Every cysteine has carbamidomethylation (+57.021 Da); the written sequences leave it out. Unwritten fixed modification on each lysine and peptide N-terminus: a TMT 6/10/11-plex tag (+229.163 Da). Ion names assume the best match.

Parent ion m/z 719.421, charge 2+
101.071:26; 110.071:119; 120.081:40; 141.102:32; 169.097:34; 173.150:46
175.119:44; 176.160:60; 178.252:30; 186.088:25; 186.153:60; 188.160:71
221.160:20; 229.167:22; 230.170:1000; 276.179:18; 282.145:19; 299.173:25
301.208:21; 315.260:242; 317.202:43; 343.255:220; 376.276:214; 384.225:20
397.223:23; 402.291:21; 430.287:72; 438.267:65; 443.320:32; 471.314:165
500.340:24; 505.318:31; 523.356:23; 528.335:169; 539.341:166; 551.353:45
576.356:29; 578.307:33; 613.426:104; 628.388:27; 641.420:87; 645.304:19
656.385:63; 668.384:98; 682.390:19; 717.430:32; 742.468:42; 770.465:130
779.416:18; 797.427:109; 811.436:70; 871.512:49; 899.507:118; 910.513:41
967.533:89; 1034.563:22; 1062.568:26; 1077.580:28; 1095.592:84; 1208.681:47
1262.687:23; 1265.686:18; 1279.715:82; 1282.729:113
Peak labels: 101.071 imm Q, 186.088 internal-QG, 230.170 cleaved tag, 299.173 internal-QGI, 315.260 a_1, 343.255 b_1, 376.276 y_1, 443.320 a_2, 471.314 b_2, 500.340 a_3, 528.335 b_3, 539.341 y_2, 613.426 a_4, 641.420 b_4, 668.384 y_3, 742.468 a_5, 770.465 b_5, 779.416 y_4-H2O, 797.427 y_4, 871.512 a_6, 899.507 b_6, 910.513 y_5, 967.533 y_6, 1062.568 b_7, 1077.580 y_7-H2O, 1095.592 y_7
Sequence: IQGIEEYK
Match confidence: 99%
Theoretical neutral mass: 1436.8281 Da
Intensity explained: 68%
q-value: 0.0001
Protein: Cytoplasmic dynein 1 light intermediate chain 1 (DYNC1LI1, Q9Y6G9)
Neutral mass: 1436.827 Da

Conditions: Species of origin: Homo sapiens. Conditions of this sample: material: secretome (cell culture supernatant). The proteins underwent trypsin digestion. Note that the instrument was Q Exactive.